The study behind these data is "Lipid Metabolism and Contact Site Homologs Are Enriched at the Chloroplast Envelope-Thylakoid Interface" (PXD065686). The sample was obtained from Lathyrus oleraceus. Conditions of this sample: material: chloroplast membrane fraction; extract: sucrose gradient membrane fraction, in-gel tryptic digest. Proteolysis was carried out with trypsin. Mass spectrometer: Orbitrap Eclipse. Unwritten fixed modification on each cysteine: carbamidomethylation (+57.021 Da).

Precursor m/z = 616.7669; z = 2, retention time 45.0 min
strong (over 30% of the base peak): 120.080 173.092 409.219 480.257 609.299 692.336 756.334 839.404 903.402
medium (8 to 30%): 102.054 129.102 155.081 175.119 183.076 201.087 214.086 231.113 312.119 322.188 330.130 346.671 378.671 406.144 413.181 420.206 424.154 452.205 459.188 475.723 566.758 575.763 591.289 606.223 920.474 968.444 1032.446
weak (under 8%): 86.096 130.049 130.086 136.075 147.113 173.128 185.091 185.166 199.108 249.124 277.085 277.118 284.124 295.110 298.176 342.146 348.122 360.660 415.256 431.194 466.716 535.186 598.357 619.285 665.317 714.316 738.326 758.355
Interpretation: EAEFM(ox)EASFR
Posterior probability: 0.99
Close rivals: none
Mods: oxidation on M5
Monoisotopic mass: 1231.5179 Da
Intensity explained: 77%
Bonds covered: 8 of 9
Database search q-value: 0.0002
From protein: LETM1-like protein (KIW84_031263, A0A9D5B040)
Position in protein: 611-620
Residues the ladder does not order: E1-A2
Ions assigned: 175.119 [y1], 322.188 [y2], 409.219 [y3], 480.257 [y4], 609.299 [y5], 756.334 [y6], 378.671 [y6++], 903.402 [y7], 452.205 [y7++], 1032.446 [y8], 201.087 [b2], 330.130 [b3], 591.289 [y5-H2O], 692.336 [y6-CH4SO], 738.326 [y6-H2O], 346.671 [y6-CH4SO++], 839.404 [y7-CH4SO], 420.206 [y7-CH4SO++], 968.444 [y8-CH4SO], 183.076 [b2-H2O], 312.119 [b3-H2O], 459.188 [b4-H2O], 606.223 [b5-H2O], 102.054 [a1], 173.092 [a2], 249.124 [int EF-CO], 277.085 [int M(ox)E], 277.118 [int EF], 295.110 [int FM(ox)], 348.122 [int M(ox)EA], 406.144 [int EFM(ox)-H2O], 424.154 [int EFM(ox)], 120.080 [imm. F]